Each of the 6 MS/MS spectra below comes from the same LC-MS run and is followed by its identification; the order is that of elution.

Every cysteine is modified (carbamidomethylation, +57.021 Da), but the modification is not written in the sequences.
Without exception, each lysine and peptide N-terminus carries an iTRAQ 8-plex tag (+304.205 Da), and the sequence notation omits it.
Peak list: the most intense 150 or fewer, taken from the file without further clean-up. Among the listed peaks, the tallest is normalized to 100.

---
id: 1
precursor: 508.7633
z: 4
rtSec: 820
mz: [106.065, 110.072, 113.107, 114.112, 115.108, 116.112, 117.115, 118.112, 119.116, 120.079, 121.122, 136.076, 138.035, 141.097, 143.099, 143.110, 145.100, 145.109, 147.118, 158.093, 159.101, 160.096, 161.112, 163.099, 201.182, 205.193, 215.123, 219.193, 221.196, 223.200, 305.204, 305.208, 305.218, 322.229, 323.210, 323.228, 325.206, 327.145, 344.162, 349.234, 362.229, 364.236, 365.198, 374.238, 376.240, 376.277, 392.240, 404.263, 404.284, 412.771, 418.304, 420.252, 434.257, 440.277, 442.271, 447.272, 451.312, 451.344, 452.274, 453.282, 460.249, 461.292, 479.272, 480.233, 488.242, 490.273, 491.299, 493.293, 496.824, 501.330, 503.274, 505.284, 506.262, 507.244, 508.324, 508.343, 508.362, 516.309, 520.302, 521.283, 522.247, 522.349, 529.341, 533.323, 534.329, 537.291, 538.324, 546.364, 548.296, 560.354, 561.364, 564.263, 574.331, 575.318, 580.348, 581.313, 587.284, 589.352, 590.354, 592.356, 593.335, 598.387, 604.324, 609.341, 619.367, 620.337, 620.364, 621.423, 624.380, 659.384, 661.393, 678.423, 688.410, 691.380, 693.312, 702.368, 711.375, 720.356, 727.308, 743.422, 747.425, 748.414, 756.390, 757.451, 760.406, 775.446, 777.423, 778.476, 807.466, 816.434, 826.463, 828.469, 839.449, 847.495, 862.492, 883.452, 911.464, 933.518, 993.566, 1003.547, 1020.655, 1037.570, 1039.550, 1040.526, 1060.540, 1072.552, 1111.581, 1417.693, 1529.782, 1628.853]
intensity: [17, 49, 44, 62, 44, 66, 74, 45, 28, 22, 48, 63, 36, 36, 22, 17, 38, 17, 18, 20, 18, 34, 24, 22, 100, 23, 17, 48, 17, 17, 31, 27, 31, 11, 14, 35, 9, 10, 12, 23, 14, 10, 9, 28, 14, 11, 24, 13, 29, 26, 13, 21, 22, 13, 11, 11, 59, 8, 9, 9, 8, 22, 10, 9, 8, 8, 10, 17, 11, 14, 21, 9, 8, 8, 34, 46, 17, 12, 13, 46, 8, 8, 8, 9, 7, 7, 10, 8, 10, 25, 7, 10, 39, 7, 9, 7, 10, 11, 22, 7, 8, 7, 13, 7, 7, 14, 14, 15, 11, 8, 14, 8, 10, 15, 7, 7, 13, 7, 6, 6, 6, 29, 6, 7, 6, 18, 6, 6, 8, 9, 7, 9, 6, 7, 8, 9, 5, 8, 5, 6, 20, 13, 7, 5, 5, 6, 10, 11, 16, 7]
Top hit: SEVAGYQGEGELGK
Certainty: secure
Matched peaks: [(113.107, "tag reporter"), (114.112, "tag reporter"), (115.108, "tag reporter"), (116.112, "tag reporter"), (117.115, "tag reporter"), (118.112, "tag reporter"), (119.116, "tag reporter"), (121.122, "tag reporter"), (136.076, "immonium Y"), (305.208, "cleaved tag"), (392.240, "b1+"), (451.312, "y1+"), (460.249, "y6-NH3++"), (493.293, "a2+"), (503.274, "b2-H2O+"), (521.283, "b2+"), (592.356, "a3+"), (620.364, "b3+"), (621.423, "y3+"), (691.380, "b4+"), (748.414, "b5+"), (756.390, "y12++"), (807.466, "y5+"), (911.464, "b6+")]

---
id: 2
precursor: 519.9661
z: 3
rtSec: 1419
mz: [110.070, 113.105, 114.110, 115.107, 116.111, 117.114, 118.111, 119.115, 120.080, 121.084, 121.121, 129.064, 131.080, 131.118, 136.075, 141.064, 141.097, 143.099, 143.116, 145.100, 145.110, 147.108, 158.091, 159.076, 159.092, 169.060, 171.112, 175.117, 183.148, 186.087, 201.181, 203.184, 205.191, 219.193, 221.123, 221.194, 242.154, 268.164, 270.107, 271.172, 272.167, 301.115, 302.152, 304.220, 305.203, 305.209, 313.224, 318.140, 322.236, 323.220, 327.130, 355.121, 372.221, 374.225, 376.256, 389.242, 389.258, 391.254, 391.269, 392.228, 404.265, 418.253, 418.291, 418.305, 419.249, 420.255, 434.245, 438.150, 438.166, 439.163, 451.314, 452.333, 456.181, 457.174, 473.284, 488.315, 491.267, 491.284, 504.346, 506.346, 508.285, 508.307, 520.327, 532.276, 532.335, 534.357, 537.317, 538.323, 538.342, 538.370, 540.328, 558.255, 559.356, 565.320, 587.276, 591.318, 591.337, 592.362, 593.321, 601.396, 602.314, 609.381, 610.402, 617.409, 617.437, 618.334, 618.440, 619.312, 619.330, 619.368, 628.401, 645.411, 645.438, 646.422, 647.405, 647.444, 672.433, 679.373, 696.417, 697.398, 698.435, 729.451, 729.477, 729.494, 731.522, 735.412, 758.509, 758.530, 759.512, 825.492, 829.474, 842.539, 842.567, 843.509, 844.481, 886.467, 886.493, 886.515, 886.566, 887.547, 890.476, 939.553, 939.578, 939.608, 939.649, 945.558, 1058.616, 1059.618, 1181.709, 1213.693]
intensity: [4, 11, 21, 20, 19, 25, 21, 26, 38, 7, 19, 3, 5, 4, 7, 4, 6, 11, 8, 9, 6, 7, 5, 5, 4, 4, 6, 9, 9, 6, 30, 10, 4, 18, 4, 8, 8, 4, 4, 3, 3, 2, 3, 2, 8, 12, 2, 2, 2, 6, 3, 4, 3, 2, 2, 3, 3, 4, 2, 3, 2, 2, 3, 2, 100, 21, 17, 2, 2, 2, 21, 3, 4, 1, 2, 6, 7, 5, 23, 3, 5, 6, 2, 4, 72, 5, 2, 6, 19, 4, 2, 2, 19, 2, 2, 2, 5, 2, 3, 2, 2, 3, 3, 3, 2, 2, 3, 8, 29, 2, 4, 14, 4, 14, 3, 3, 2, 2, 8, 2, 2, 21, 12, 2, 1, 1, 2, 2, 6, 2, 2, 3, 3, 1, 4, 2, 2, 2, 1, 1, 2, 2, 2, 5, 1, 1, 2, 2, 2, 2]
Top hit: EGQPLGIAVTLR
Certainty: probable
Matched peaks: [(113.105, "tag reporter"), (114.110, "tag reporter"), (115.107, "tag reporter"), (116.111, "tag reporter"), (117.114, "tag reporter"), (118.111, "tag reporter"), (119.115, "tag reporter"), (121.121, "tag reporter"), (158.091, "y1-NH3+"), (175.117, "y1+"), (271.172, "y2-NH3+"), (305.209, "cleaved tag"), (372.221, "y3-NH3+"), (389.258, "y3+"), (434.245, "b1+"), (488.315, "y4+"), (491.284, "b2+"), (559.356, "y5+"), (591.337, "a3+"), (602.314, "b3-NH3+"), (619.330, "b3+"), (672.433, "y6+"), (729.451, "y7+"), (829.474, "b5+"), (842.539, "y8+"), (886.493, "b6+"), (939.608, "y9+")]

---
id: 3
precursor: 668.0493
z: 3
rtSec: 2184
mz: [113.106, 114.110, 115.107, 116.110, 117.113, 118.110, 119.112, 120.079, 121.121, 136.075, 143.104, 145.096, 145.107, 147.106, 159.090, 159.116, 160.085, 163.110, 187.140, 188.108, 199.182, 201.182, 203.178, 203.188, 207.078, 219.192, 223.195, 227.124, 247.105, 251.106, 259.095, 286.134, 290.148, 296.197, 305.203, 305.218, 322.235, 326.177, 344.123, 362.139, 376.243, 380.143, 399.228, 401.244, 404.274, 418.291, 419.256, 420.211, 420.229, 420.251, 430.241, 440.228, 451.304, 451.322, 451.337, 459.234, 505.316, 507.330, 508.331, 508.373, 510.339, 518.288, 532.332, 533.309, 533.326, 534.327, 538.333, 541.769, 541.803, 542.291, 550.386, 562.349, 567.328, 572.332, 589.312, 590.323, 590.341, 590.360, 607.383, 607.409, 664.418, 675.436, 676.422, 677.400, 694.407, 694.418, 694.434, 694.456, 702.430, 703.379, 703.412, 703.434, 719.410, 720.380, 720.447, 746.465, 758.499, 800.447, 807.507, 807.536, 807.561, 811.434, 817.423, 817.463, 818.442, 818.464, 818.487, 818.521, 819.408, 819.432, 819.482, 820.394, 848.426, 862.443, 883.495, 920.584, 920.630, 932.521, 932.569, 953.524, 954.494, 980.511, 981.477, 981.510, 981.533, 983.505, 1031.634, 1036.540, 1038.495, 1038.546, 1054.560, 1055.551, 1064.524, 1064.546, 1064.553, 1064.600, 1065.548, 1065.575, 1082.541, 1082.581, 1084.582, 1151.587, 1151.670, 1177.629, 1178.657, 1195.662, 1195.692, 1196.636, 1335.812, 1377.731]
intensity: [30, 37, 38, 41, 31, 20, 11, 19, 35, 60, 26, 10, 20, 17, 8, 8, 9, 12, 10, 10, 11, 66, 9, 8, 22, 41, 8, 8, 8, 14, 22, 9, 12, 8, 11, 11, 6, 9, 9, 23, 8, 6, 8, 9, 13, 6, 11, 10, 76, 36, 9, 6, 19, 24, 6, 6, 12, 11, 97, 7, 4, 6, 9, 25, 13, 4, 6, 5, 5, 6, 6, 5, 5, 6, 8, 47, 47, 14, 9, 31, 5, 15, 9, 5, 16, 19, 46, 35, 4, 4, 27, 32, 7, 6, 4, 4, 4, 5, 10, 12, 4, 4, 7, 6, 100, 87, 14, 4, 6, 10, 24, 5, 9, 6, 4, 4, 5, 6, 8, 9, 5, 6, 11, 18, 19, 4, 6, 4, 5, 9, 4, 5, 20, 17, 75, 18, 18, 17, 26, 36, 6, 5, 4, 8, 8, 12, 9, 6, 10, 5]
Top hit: DLGLDYTIISVGK
Certainty: secure
Matched peaks: [(113.106, "tag reporter"), (114.110, "tag reporter"), (115.107, "tag reporter"), (116.110, "tag reporter"), (117.113, "tag reporter"), (118.110, "tag reporter"), (119.112, "tag reporter"), (121.121, "tag reporter"), (136.075, "immonium Y"), (399.228, "internal LGLD"), (404.274, "y5++"), (451.322, "y1+"), (508.331, "y2+"), (533.326, "b2+"), (534.327, "b2+ isotope"), (562.349, "a3+"), (572.332, "b3-H2O+"), (590.341, "b3+"), (607.409, "y3+"), (675.436, "a4+"), (676.422, "y4-H2O+"), (694.434, "y4+"), (703.434, "b4+"), (800.447, "b5-H2O+"), (807.536, "y5+"), (818.464, "b5+"), (920.630, "y6+"), (981.510, "b6+"), (1064.553, "b7-H2O+"), (1065.548, "b7-H2O+ isotope"), (1082.581, "b7+"), (1177.629, "b8-H2O+"), (1195.662, "b8+")]

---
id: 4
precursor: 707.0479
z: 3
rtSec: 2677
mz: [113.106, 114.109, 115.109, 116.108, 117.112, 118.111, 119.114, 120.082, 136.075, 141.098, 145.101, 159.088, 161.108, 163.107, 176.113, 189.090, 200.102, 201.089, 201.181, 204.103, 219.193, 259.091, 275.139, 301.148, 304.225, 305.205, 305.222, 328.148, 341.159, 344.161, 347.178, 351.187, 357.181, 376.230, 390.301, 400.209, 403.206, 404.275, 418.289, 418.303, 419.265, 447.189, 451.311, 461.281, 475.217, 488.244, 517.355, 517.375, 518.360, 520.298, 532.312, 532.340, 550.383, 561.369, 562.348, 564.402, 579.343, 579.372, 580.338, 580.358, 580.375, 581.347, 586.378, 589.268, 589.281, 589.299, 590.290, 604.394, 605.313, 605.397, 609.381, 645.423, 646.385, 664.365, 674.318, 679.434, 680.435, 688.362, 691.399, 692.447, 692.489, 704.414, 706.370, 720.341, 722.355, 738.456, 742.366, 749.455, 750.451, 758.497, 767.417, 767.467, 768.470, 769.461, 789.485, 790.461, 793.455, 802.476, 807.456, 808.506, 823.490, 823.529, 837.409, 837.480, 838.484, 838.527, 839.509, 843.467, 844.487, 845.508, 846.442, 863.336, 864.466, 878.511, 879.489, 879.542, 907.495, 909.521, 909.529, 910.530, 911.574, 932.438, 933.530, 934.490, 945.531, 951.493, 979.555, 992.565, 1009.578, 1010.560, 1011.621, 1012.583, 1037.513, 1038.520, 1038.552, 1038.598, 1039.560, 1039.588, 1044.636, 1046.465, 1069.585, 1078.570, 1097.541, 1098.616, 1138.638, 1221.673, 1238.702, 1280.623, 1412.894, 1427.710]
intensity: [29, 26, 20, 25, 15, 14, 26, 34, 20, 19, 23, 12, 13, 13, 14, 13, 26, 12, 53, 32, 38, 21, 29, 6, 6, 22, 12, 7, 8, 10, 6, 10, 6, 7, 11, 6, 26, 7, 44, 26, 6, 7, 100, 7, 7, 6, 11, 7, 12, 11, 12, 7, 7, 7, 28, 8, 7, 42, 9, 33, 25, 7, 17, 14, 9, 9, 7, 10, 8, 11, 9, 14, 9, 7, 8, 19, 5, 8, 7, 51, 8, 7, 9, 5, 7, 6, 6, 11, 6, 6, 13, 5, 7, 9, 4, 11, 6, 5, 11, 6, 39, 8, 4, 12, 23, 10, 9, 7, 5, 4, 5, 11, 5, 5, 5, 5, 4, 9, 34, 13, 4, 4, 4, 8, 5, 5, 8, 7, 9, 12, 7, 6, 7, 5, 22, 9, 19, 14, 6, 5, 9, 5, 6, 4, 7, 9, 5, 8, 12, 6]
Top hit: IPSFDSVDDFLQK
Certainty: secure
Matched peaks: [(113.106, "tag reporter"), (114.109, "tag reporter"), (115.109, "tag reporter"), (116.108, "tag reporter"), (117.112, "tag reporter"), (118.111, "tag reporter"), (119.114, "tag reporter"), (390.301, "a1+"), (418.303, "b1+"), (451.311, "y1+"), (562.348, "y2-NH3+"), (579.372, "y2+"), (580.375, "y2+ isotope"), (692.447, "y3+"), (749.455, "b4+"), (864.466, "b5+"), (951.493, "b6+"), (1069.585, "y6+"), (1280.623, "b9+"), (1427.710, "b10+")]

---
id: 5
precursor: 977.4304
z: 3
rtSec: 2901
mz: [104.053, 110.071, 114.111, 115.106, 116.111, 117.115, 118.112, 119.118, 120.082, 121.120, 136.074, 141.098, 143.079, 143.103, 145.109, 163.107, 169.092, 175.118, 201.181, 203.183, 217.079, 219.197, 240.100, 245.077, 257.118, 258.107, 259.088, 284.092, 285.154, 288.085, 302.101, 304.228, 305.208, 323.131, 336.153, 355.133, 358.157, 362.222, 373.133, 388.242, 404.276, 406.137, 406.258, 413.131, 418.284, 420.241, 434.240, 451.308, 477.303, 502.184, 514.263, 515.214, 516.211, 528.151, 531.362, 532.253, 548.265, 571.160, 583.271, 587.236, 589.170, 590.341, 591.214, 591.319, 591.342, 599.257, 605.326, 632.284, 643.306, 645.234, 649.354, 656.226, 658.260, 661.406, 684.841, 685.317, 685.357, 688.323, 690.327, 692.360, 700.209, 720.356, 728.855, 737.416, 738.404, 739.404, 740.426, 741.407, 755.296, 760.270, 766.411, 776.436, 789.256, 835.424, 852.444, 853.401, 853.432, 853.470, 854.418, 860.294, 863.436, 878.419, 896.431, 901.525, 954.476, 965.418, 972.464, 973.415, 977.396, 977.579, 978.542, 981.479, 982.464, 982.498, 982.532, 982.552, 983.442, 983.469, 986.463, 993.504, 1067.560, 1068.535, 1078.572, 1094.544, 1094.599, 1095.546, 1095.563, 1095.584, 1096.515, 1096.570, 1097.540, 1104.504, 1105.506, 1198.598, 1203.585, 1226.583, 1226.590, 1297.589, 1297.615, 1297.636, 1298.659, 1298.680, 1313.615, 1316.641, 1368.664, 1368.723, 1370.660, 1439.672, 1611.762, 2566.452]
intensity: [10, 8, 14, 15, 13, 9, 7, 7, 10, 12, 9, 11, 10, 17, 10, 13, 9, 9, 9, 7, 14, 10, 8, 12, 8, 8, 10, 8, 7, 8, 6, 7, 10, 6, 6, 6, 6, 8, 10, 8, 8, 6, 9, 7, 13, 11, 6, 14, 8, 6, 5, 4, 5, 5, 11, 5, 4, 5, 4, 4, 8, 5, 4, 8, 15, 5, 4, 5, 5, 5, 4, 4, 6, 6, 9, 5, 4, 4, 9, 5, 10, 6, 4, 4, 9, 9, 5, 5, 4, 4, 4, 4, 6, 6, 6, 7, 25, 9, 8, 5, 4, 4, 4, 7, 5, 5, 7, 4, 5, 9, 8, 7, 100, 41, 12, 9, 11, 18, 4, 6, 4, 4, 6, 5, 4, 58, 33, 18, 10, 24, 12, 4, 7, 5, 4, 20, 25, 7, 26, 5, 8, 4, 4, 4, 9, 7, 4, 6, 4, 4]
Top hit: TANFDELMAAAAAEDGENGDIDEQGA at M+1
Certainty: probable
Matched peaks: [(104.053, "immonium M"), (114.111, "tag reporter"), (115.106, "tag reporter"), (116.111, "tag reporter"), (117.115, "tag reporter"), (118.112, "tag reporter"), (119.118, "tag reporter"), (121.120, "tag reporter"), (258.107, "y3-NH3+"), (285.154, "internal AAAA"), (358.157, "internal DEL"), (373.133, "internal DEQ"), (406.258, "b1+"), (477.303, "b2+"), (502.184, "y5-NH3+"), (591.342, "b3+"), (632.284, "y6+"), (738.404, "b4+"), (739.404, "b4+ isotope"), (835.424, "b5-H2O+"), (853.432, "b5+"), (954.476, "a6+"), (982.464, "b6+"), (1067.560, "a7+"), (1095.563, "b7+"), (1096.570, "b7+ isotope"), (1198.598, "a8+"), (1226.590, "b8+"), (1297.636, "b9+"), (1368.664, "b10+")]

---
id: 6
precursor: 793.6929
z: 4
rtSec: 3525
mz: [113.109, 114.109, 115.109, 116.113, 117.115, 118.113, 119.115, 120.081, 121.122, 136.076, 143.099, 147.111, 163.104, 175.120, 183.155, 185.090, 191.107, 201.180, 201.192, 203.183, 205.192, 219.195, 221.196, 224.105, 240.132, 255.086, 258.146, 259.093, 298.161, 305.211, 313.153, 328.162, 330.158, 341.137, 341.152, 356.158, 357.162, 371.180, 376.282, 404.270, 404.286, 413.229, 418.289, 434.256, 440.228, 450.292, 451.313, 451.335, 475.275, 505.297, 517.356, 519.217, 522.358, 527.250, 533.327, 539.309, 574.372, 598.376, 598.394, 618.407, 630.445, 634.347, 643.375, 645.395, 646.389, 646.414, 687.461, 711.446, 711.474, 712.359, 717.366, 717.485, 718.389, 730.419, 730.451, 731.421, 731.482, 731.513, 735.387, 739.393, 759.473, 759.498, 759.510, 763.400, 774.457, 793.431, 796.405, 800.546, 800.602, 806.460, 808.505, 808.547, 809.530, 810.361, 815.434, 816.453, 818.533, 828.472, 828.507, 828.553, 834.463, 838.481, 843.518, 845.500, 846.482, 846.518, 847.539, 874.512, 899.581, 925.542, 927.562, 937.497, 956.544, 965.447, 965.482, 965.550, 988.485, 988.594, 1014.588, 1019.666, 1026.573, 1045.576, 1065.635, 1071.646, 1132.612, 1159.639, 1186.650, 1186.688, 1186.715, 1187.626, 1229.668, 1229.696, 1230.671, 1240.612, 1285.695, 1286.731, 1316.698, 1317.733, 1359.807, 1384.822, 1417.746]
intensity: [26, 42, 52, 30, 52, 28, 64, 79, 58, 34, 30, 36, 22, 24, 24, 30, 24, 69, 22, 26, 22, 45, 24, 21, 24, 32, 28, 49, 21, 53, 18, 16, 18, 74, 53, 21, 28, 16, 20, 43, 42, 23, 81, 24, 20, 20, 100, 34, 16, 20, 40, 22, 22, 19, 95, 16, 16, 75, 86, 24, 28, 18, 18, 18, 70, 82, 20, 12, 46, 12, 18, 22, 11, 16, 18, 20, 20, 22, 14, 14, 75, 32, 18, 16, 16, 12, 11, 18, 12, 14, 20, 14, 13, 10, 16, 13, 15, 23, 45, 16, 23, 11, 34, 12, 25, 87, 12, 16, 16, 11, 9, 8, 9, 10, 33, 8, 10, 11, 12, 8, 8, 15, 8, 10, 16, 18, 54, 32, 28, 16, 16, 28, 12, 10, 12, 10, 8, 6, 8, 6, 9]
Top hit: VELLSPAGDVVSAVLTSPSGNYLFK
Certainty: probable
Matched peaks: [(113.109, "tag reporter"), (114.109, "tag reporter"), (115.109, "tag reporter"), (116.113, "tag reporter"), (117.115, "tag reporter"), (118.113, "tag reporter"), (119.115, "tag reporter"), (121.122, "tag reporter"), (136.076, "immonium Y"), (258.146, "internal VSA"), (313.153, "internal SPAG"), (356.158, "internal PSGN"), (376.282, "a1+"), (404.286, "b1+"), (451.313, "y1+"), (533.327, "b2+"), (598.394, "y2+"), (618.407, "a3+"), (646.414, "b3+"), (711.474, "y3+"), (759.498, "b4+"), (806.460, "y12-H2O++"), (818.533, "a5+"), (828.507, "b5-H2O+"), (846.518, "b5+"), (988.594, "y5+"), (1071.646, "b8+"), (1132.612, "y7+"), (1186.650, "b9+"), (1229.696, "y8+"), (1316.698, "y9+"), (1384.822, "b11+"), (1417.746, "y10+")]

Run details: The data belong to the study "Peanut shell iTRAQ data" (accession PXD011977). Sample organism: Arachis hypogaea. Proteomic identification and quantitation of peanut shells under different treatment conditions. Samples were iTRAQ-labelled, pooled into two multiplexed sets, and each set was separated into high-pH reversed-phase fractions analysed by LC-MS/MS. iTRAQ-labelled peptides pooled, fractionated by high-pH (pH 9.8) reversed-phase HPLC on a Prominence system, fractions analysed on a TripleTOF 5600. Sample details: run type: fraction series; material: shell; extract: high-pH reversed-phase peptide fraction; itraq channels: mixed treatment conditions. Digest: trypsin. Instrument | TripleTOF 5600.